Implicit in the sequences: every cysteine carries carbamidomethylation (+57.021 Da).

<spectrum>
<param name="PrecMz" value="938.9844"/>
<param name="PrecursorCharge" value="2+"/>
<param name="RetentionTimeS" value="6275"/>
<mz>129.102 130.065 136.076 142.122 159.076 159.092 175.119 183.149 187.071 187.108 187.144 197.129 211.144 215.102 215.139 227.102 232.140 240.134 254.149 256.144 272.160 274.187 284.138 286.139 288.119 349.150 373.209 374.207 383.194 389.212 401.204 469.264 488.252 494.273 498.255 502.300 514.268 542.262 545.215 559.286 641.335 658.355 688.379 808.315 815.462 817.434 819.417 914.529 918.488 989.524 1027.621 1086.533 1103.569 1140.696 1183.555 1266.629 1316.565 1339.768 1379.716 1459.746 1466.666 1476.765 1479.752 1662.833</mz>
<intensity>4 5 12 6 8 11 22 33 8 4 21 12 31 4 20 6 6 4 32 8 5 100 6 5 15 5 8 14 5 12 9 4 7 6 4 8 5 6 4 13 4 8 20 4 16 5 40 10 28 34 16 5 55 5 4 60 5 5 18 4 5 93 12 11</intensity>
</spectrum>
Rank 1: LTGEPLYNAVMWLDVR
Probability: 99%
Modifications: none; Calculated monoisotopic mass: 1875.9553 Da; Precursor error: -0.6 ppm; Matched intensity: 84%; Bonds covered: 14 of 15; Protein match: Glycerol kinase 2 (GK2, A0AC11B6S9); Observed mass: 1875.954 Da; Order not fixed by the main ion series: L1-T2
Marked peaks: 175.12 is y1, 274.19 is y2, 389.21 is y3, 502.30 is y4, 688.38 is y5, 819.42 is y6, 918.49 is y7, 989.52 is y8, 1103.57 is y9, 1266.63 is y10, 1379.72 is y11, 1476.77 is y12, 1662.83 is y14, 215.14 is b2, 272.16 is b3, 401.20 is b4, 498.26 is b5, 1086.53 is y9-NH3, 1459.75 is y12-NH3, 197.13 is b2-H2O, 254.15 is b3-H2O, 383.19 is b4-H2O, 187.14 is a2, 373.21 is a4, 159.08 is TG internal, 183.15 is PL-CO internal, 187.07 is GE internal, 187.11 is DV-CO internal, 211.14 is PL internal, 215.10 is DV internal, 227.10 is EP internal, 288.12 is TGE internal, 349.15 is YNA internal, 374.21 is PLY internal, 488.25 is PLYN internal, 514.27 is WLDV internal, 559.29 is PLYNA internal, 658.36 is PLYNAV internal, 136.08 is immonium Y, 159.09 is immonium W

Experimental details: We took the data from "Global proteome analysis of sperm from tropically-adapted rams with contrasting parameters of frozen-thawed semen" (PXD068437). The biological material was derived from Ovis aries. The sample: strain: hair sheep. The proteins underwent trypsin digestion. The measurements were made on Q Exactive Plus.